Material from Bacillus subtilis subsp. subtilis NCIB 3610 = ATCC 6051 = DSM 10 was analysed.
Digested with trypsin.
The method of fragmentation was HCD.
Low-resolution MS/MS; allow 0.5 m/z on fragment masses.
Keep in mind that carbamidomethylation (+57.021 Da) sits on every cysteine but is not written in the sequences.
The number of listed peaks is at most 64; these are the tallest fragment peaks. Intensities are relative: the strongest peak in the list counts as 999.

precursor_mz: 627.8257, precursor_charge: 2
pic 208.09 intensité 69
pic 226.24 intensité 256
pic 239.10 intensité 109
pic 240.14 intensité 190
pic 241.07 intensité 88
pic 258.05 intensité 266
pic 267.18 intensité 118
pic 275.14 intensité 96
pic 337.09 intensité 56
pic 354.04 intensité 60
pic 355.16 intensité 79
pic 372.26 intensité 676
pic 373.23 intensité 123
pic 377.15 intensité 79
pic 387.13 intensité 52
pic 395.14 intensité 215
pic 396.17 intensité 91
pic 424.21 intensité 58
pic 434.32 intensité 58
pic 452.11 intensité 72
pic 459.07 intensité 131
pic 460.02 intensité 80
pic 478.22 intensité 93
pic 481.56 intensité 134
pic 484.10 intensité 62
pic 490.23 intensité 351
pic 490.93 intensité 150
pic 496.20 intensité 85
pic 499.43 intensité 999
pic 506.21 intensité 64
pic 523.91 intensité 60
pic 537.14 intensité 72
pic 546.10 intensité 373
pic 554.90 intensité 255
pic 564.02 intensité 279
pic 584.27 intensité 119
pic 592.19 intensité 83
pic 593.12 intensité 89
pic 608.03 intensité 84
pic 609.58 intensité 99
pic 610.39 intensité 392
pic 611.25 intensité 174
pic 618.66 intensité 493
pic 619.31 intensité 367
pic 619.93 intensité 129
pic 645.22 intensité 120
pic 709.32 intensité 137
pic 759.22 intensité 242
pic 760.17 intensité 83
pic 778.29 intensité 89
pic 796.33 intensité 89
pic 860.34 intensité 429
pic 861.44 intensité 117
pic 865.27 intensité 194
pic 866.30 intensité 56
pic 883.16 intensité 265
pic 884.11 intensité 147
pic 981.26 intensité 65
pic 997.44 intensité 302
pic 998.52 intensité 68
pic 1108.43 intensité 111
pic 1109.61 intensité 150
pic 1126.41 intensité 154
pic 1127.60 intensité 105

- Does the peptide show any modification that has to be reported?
  No, there is none to report.

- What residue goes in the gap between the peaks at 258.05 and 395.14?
  The match is histidine (H): gap 137.09, residue mass 137.06.

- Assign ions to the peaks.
  * 275.14 = y2
* 372.26 = y3
* 459.07 = y4
* 546.10 = y5
* 645.22 = y6
* 759.22 = y7
* 860.34 = y8
* 997.44 = y9
* 499.43 = y9++
* 1126.41 = y10
* 258.05 = b2
* 395.14 = b3
* 496.20 = b4
* 610.39 = b5
* 709.32 = b6
* 796.33 = b7
* 1108.43 = b10
* 354.04 = y3-H2O
* 240.14 = b2-H2O
* 377.15 = b3-H2O
* 478.22 = b4-H2O
* 592.19 = b5-H2O
* 593.12 = b5-NH3
* 778.29 = b7-H2O
* 865.27 = b8-H2O
* 554.90 = b10++ or y10-H2O++
* 618.66 = precursor-H2O++
* 373.23 = y3 iso1
* 611.25 = b5 iso1
* 760.17 = y7 iso1
* 861.44 = y8 iso1
* 998.52 = y9 iso1
* 1127.60 = y10 iso1

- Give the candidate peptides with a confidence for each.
  KEHTNVSSPQK (99%)

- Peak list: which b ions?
  b2, b3, b4, b5, b6, b7 and b10.

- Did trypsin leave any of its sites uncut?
  1 in total, after K1.